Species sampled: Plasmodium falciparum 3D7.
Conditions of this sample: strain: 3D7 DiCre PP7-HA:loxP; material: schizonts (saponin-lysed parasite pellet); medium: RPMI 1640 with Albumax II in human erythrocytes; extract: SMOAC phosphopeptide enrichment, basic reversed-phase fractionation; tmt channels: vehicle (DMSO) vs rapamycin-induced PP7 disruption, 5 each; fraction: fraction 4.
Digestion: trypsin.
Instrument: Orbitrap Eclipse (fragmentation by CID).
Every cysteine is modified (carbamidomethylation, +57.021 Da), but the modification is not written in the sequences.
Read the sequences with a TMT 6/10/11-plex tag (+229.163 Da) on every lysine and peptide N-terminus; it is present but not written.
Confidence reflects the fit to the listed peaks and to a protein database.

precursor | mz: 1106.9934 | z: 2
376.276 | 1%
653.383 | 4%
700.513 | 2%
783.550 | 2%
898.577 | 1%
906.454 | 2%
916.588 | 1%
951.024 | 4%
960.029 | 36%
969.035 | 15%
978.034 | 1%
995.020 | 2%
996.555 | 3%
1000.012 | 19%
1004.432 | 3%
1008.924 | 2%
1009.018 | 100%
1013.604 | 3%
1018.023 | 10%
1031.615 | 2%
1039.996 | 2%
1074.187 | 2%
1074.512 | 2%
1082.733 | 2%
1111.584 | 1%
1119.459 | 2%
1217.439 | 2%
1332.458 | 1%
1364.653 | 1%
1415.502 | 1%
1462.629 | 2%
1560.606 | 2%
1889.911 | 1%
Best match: IKT[+79.9663]DDS[+79.9663]S[+79.9663]DNYK
Conf.: 0.90
Other contenders: none close
Modifications: phosphorylation on T3, phosphorylation on S6 and phosphorylation on S7
Chemical formula: C77[13C]12H147N17[15N]3O38P3
Bonds covered: 6 of 10
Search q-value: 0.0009
Source protein: DnaJ protein, putative (PF3D7_1005600, C6S3C2)
Taxon: Plasmodium falciparum
Order taken from the database: I1-K2, S6-D8, N9-Y10
Assignments: y(1) +K = 376.276 | y(3) +NY = 653.383 | y(7) = 1217.439 | y(8) +D = 1332.458 | b(2) +IK = 700.513 | b(4) +T[+79.9663]D = 996.555 | b(5) +D = 1111.584 | b(8) +S[+79.9663]S[+79.9663]D = 1560.606 | y(6)-H3PO4 = 1004.432 | y(7)-H3PO4 = 1119.459 | y(9)-H3PO4 = 1415.502 | b(3)-H3PO4 = 783.550 | b(4)-H3PO4 = 898.577 | b(5)-H3PO4 = 1013.604 | b(8)-H3PO4 = 1462.629